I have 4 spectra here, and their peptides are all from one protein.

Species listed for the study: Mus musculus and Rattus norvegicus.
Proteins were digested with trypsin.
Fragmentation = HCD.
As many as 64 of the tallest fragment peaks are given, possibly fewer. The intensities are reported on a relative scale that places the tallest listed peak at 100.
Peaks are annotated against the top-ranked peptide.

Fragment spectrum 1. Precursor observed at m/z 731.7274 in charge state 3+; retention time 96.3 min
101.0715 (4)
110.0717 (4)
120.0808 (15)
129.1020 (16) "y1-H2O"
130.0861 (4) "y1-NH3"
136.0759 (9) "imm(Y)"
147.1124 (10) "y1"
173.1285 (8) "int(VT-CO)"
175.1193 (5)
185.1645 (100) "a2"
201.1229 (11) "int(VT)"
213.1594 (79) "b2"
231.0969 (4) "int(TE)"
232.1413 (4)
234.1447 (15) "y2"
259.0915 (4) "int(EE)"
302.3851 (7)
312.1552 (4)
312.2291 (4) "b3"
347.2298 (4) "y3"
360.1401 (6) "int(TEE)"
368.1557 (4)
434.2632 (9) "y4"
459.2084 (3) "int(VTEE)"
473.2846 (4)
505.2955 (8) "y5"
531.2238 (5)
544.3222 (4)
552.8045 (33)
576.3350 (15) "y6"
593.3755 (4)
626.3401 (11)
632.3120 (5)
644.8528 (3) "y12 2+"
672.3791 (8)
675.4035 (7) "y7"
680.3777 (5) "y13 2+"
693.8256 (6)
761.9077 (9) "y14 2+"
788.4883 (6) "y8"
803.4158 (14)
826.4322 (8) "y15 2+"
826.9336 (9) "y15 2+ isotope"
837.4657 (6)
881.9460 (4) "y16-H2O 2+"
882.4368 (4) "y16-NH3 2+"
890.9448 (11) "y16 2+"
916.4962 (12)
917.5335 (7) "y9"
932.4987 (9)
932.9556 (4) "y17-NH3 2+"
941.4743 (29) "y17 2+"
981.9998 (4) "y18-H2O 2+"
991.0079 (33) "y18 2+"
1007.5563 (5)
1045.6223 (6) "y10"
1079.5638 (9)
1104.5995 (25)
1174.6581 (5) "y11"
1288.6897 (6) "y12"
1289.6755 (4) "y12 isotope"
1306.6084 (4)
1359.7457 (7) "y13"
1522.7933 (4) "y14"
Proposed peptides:
  VIVTEEYANEKELVAASLSK - 0.99

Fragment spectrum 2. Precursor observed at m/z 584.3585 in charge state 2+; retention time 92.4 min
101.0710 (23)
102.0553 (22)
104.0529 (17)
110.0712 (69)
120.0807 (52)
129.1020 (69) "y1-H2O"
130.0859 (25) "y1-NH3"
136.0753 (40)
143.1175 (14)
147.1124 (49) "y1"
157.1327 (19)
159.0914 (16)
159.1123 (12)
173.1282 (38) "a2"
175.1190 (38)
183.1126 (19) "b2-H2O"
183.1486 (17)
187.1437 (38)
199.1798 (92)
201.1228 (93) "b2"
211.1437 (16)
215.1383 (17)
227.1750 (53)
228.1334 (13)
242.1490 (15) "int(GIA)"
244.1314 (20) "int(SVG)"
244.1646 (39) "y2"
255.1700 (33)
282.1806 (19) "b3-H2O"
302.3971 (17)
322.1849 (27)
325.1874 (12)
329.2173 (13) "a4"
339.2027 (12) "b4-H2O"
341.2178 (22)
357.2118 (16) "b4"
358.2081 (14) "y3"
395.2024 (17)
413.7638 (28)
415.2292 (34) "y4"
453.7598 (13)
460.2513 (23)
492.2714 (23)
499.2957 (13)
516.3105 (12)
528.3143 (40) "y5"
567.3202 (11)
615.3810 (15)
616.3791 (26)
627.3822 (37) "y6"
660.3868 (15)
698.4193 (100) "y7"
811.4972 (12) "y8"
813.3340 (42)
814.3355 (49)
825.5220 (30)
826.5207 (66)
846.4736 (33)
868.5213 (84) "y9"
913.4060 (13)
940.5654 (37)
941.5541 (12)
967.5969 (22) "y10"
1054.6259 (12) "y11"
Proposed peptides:
  LSVGIAVLGNPK - 0.99
Probable second peptide in the scan: LLNPLVQQLK [z=2] - b2 at 227.1750, b3 at 341.2178, y4 at 516.3105, y5 at 615.3810, y7 at 825.5220

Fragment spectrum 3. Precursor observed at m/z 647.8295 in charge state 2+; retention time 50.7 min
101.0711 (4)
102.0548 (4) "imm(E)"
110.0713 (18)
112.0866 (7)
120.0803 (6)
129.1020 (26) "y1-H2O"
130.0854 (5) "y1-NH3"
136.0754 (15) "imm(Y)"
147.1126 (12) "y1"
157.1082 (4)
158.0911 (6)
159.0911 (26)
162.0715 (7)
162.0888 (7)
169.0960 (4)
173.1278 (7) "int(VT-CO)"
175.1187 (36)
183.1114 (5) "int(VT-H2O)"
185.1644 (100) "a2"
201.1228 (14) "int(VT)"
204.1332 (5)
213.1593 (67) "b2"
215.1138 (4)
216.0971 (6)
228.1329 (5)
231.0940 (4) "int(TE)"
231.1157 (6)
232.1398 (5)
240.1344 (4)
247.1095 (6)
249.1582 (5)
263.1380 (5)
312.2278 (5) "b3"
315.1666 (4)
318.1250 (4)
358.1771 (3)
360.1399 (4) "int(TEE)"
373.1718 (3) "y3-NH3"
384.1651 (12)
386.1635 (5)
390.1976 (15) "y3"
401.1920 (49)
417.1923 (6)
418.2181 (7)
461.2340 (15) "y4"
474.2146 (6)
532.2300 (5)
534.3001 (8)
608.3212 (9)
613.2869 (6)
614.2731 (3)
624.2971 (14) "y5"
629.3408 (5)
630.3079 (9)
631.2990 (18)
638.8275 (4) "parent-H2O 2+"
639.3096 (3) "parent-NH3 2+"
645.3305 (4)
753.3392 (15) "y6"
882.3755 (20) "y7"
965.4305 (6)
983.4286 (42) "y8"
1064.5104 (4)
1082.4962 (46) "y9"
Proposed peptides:
  VIVTEEYANEK - 0.99

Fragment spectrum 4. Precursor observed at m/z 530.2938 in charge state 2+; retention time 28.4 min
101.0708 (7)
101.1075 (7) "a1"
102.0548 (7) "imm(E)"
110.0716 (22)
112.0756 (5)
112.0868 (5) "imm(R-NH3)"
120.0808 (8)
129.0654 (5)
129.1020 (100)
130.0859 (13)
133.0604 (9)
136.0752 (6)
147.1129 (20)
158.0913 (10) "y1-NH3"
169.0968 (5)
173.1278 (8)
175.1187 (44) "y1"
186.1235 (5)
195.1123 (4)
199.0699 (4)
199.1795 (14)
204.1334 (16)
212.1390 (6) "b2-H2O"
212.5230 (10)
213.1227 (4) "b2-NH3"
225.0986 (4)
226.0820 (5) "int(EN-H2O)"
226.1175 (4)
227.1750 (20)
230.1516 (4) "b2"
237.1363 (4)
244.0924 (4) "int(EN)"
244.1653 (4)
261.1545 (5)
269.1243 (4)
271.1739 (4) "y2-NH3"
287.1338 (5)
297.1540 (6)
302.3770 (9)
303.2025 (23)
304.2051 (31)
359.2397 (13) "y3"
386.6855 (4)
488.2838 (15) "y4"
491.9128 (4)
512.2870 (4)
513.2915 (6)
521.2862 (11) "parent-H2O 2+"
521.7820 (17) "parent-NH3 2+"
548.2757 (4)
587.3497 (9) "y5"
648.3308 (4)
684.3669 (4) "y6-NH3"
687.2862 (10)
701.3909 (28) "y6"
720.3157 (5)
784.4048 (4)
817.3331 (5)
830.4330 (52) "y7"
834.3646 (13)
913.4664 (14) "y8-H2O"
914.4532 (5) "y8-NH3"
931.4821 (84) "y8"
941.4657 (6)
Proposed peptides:
  KTENVEALR - 0.99

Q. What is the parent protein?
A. Cholesterol transporter ABCA5 (Abca5, Q8K448, Mus musculus).